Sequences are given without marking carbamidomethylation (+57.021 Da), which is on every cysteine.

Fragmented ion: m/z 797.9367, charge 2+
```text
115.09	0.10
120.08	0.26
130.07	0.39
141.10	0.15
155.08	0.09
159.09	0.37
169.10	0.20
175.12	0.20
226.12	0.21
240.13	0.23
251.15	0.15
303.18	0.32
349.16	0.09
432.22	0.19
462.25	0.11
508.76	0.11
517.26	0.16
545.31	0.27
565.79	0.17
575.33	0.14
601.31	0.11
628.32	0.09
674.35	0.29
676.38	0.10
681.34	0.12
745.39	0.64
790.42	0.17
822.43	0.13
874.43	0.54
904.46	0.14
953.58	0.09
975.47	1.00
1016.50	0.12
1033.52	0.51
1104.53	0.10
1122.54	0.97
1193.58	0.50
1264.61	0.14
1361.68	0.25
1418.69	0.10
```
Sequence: LMDGPQAEALLAPLR [40%] / APALPSRSDRLQQR [5%]
Another sequence also explains some of the peaks.
Peak labels under the best match:
1122.54  b11-NH3
1193.58  b12-NH3
175.12  y1
953.58  y9

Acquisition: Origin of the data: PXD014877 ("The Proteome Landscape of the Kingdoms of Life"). Conditions of this sample: organism: Gallus gallus; fraction: high-pH fraction 7. Digestion was done with trypsin. Peptides were fragmented with HCD and the spectra were recorded on Q Exactive.